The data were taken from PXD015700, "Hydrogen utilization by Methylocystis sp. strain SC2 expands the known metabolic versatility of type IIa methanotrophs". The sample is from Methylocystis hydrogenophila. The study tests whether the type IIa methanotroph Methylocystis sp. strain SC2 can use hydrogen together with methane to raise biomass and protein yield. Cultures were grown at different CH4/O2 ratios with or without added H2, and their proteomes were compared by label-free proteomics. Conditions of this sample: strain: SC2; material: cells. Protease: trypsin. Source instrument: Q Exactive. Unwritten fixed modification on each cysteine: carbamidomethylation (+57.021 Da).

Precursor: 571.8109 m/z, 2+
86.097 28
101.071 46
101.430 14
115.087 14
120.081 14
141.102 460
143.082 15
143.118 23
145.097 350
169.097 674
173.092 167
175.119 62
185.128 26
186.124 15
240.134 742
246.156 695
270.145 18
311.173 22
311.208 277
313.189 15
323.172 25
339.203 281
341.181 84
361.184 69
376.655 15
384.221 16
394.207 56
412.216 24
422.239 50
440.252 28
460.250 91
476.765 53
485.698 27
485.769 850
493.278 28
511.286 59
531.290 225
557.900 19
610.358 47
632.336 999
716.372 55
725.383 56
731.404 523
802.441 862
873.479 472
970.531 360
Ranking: {"TAPAAVTAVDAR": "high"}
Molecular formula: C48H83N15O17; Mass error: -1.7 ppm; Intensity explained: 92%; Bond coverage: 10 of 11; Observed mass: 1141.607 Da
Fragment matches: {"y1": 175.119, "y2": 246.156, "y3": 361.184, "y4": 460.250, "y5": 531.290, "y6": 632.336, "y7": 731.404, "y8": 802.441, "y9": 873.479, "y10": 970.531, "y10²⁺": 485.769, "b2": 173.092, "b3": 270.145, "b4": 341.181, "b5": 412.216, "b6": 511.286, "y10-H2O²⁺": 476.765, "b4-H2O": 323.172, "b5-H2O": 394.207, "b6-H2O": 493.278, "a2": 145.097, "a4": 313.189, "a5": 384.221, "internal-AA-CO": 115.087, "internal-AP-CO": 141.102, "internal-AA": 143.082, "internal-AP": 169.097, "internal-APA": 240.134, "internal-APAA": 311.173, "internal-PAAV": 339.203, "internal-PAAVT": 440.252}